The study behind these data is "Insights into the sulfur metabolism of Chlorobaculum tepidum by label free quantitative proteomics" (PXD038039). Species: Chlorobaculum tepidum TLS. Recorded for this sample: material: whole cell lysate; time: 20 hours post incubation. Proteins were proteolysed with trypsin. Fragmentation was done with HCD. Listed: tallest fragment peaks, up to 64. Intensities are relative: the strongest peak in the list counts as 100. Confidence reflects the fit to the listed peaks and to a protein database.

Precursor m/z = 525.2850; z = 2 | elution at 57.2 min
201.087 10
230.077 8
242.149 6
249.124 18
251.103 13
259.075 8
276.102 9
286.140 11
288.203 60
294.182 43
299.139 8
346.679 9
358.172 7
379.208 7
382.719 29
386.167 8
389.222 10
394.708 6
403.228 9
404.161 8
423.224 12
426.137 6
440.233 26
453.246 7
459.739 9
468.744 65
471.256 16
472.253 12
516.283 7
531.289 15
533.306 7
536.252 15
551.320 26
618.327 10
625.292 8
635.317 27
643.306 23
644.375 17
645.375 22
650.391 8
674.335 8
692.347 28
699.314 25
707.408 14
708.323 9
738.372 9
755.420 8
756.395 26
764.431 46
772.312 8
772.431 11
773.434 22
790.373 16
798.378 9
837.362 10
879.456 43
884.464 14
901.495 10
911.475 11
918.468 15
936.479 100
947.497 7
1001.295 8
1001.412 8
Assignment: LGDGGVKEFK
Estimated probability: 0.99
Chemical formula: C47H76N12O15
Calculated monoisotopic mass: 1048.5553 Da
Backbone bonds with an ion: 8 of 9
Organism: Chlorobaculum tepidum
Interpreted peaks: 294.182 is y(2); 423.224 is y(3); 551.320 is y(4); 650.391 is y(5); 707.408 is y(6); 764.431 is y(7); 382.719 is y(7)²⁺; 879.456 is y(8); 440.233 is y(8)²⁺; 936.479 is y(9); 468.744 is y(9)²⁺; 286.140 is b(3); 756.395 is b(8); 533.306 is y(4)-H2O; 918.468 is y(9)-H2O; 459.739 is y(9)-H2O²⁺; 738.372 is b(8)-H2O; 516.283 is p-H2O²⁺; 230.077 is internal GDG
Further peaks fit a co-eluting peptide: M(+15.99)QQLQDLR/2 at m/z 524.27, with 276.102 is b(2); 288.203 is y(2); 403.228 is y(3); 404.161 is b(3); 531.289 is y(4); 644.375 is y(5); 772.431 is y(6)